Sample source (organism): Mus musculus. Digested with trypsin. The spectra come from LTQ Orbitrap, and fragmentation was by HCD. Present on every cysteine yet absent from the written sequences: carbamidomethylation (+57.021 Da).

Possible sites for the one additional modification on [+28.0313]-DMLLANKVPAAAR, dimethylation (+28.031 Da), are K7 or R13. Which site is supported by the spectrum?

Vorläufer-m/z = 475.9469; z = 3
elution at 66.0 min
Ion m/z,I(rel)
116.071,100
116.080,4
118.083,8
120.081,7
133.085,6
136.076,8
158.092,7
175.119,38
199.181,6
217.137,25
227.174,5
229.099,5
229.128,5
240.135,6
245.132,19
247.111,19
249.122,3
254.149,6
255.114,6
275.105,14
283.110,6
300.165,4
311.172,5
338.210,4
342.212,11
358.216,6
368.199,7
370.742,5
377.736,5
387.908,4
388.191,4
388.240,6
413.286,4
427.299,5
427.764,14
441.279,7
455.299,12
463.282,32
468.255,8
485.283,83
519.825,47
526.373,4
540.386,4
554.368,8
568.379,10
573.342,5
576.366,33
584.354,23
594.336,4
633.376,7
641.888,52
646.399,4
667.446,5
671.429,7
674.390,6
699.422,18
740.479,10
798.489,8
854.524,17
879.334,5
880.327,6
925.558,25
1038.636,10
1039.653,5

The modification resides on K7; written in full, [+28.0313]-DMLLANK[+28.0313]VPAAAR. y1 at 175.119, y5 at 485.283 and y6 at 584.354 can be explained by K7 but not by R13.

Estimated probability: 90%
Fragment ions: a1 (116.071), y1-NH3 (158.092), y1 (175.119), internal LL-CO (199.181), internal ML-CO (217.137), internal LL (227.174), y2-NH3 (229.128), internal PAA (240.135), internal ML (245.132), a2 (247.111), b2 (275.105), y3-NH3 (300.165), internal PAAA (311.172), internal ANK[+28.0313] (342.212), internal MLL (358.216), y7^2 (370.742), b3 (388.191), y8^2 (427.764), internal ANK[+28.0313]V (441.279), internal LANK[+28.0313] (455.299), y9^2 (463.282), y5-NH3 (468.255), y5 (485.283), y10^2 (519.825), y11^2 (576.366), y6 (584.354), y12-NH3^2 (633.376), y12^2 (641.888), y7 (740.479), y8 (854.524), y9 (925.558), y10 (1038.636)